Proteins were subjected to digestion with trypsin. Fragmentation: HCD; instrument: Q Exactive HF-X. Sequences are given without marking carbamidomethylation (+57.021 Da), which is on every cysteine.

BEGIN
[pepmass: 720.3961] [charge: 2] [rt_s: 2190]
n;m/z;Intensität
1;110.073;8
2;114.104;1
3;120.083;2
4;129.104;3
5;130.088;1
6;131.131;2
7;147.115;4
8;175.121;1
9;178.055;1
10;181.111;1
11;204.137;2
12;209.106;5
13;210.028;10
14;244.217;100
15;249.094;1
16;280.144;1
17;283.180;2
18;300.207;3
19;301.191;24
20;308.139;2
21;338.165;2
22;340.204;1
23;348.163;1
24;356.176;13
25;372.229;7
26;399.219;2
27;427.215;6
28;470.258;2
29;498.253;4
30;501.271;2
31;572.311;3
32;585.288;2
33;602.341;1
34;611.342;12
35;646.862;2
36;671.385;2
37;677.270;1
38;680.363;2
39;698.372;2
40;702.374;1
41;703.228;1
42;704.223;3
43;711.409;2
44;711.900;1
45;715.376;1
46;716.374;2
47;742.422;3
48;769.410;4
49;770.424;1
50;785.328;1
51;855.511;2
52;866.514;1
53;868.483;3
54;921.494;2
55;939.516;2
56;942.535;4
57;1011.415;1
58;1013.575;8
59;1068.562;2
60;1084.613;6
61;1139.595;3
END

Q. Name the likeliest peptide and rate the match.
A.
- FAHAASLAVAEAPGK, 99%

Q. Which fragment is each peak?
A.
  147.115 y(1)
  204.137 y(2)
  301.191 y(3)
  372.229 y(4)
  501.271 y(5)
  572.311 y(6)
  671.385 y(7)
  742.422 y(8)
  855.511 y(9)
  942.535 y(10)
  1013.575 y(11)
  1084.613 y(12)
  611.342 y(13) 2+
  646.862 y(14) 2+
  356.176 b(3)
  427.215 b(4)
  498.253 b(5)
  585.288 b(6)
  698.372 b(7)
  769.410 b(8)
  868.483 b(9)
  939.516 b(10)
  470.258 b(10) 2+
  1068.562 b(11)
  1139.595 b(12)
  129.104 y(1)-H2O
  130.088 y(1)-NH3
  283.180 y(3)-H2O
  602.341 y(13)-H2O 2+
  338.165 b(3)-H2O
  680.363 b(7)-H2O
  399.219 a(4)
  181.111 int. AH-CO
  209.106 int. AH
  280.144 int. AHA
  110.073 imm(H)
  120.083 imm(F)

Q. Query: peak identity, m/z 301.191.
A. m/z 301.191 is y(3): the last 3 residues (PGK), charge 1+.

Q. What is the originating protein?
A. Chromosomal replication initiator protein DnaA (dnaA, A0A1D2KLJ2, Brochothrix thermosphacta), residues 128 to 142.

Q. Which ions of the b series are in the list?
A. b3, b4, b5, b6, b7, b8, b9, b10, b11 and b12.